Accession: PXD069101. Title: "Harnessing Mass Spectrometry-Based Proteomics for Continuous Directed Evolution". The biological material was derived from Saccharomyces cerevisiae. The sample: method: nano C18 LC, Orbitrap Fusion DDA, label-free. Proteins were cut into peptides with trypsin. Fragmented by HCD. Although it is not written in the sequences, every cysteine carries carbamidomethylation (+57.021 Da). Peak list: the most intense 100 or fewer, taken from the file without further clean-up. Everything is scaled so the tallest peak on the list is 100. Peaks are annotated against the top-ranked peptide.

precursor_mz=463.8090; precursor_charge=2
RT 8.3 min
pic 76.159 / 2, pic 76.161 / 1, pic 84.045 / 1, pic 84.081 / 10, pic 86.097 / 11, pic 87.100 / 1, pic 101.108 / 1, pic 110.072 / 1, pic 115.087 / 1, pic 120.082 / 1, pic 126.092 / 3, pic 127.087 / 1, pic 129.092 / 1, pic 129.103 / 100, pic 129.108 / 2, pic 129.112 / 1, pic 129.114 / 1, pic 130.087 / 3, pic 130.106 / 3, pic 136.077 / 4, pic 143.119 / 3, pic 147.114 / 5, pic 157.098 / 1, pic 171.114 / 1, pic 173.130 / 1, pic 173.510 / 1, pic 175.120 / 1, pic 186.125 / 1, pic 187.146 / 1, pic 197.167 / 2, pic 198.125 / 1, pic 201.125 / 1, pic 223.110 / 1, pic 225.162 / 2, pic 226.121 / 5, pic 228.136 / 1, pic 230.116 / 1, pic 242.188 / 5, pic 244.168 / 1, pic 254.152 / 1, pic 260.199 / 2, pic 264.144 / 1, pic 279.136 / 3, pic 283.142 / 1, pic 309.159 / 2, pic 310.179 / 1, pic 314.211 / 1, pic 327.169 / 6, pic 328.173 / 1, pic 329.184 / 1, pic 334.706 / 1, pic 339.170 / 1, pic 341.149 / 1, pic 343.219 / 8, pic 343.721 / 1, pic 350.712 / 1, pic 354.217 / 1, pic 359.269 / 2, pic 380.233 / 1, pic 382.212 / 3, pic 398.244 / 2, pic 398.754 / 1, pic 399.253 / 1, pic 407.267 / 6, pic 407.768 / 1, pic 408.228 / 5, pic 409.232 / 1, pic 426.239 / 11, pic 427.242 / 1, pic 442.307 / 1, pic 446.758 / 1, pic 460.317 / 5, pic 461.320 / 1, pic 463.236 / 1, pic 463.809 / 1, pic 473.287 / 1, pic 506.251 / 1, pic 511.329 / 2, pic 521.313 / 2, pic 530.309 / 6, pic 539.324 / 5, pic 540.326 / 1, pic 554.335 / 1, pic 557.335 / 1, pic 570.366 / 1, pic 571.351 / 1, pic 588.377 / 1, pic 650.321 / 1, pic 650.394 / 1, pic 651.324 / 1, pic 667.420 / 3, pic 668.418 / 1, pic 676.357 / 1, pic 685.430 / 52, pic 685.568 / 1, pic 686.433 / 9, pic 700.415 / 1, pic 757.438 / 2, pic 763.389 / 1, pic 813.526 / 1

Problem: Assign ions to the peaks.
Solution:
y1: 147.114
y2: 260.199
y3: 359.269
y4: 460.317
y5: 588.377
y6: 685.430
y6^2: 343.219
y7: 813.526
y7^2: 407.267
b2: 242.188
b6: 667.420
y1-18: 129.103
y1-17: 130.087
y4-18: 442.307
y5-18: 570.366
y5-17: 571.351
y6-17^2: 334.706
y7-17^2: 398.754
b2-17: 225.162
b6-17: 650.394
parent^2: 463.809
internal-PQT-18: 309.159
internal-TVI: 314.211
internal-PQT: 327.169
internal-QTV: 329.184
internal-KPQ: 354.217
internal-PQTV: 426.239
internal-PQTVI: 539.324
Q-17 immonium: 84.045
K-17 immonium: 84.081
L/I immonium: 86.097
K immonium: 101.108
L/I immonium M+1: 87.100
internal-PQT M+1: 328.173
y6^2 M+1: 343.721
y7-17^2 M+1: 399.253
y7^2 M+1: 407.768
internal-PQTV M+1: 427.242
y4 M+1: 461.320
internal-PQTVI M+1: 540.326
b6 M+1: 668.418
y6 M+1: 686.433

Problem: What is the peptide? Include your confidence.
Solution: IKPQTVIK
ID confidence: 99%
Also possible: none

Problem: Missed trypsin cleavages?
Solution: Count: 0.